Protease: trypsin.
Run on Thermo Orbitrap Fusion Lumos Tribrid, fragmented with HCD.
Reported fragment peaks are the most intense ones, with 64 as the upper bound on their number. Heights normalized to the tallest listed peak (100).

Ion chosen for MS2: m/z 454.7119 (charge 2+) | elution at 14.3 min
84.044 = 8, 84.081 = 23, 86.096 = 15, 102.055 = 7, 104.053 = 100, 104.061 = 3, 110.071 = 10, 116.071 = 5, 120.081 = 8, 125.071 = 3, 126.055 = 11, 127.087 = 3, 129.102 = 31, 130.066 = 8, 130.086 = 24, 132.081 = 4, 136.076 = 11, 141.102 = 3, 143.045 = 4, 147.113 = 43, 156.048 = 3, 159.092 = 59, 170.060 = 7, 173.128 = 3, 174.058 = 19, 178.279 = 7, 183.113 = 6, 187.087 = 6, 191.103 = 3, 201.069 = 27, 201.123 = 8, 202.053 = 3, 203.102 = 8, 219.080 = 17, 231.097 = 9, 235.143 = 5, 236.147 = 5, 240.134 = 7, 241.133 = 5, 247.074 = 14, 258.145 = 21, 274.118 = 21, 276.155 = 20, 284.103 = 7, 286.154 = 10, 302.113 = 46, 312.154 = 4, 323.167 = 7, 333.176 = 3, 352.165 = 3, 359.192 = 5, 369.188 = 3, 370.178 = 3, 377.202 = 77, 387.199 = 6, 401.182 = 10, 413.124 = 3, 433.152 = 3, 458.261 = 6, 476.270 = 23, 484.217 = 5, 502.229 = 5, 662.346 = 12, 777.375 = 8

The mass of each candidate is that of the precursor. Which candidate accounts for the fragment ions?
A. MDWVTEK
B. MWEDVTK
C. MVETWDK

(A)
How many b and y ions does each candidate match? 8 for A, 2 for B and 2 for C.

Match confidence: secure, 99%
Explained peaks: 147.113 y1, 276.155 y2, 377.202 y3, 476.270 y4, 662.346 y5, 777.375 y6, 247.074 b2, 433.152 b3, 129.102 y1-H2O, 130.086 y1-NH3, 258.145 y2-H2O, 359.192 y3-H2O, 458.261 y4-H2O, 323.167 y5-NH3^2+, 219.080 a2, 173.128 internal-VT-CO, 183.113 internal-VT-H2O, 201.123 internal-VT, 203.102 internal-TE-CO, 231.097 internal-TE, 274.118 internal-DW-CO, 286.154 internal-WV, 302.113 internal-DW, 387.199 internal-WVT, 401.182 internal-DWV, 502.229 internal-DWVT, 84.044 imm E-H2O, 84.081 imm K-NH3, 102.055 imm E, 104.053 imm M, 159.092 imm W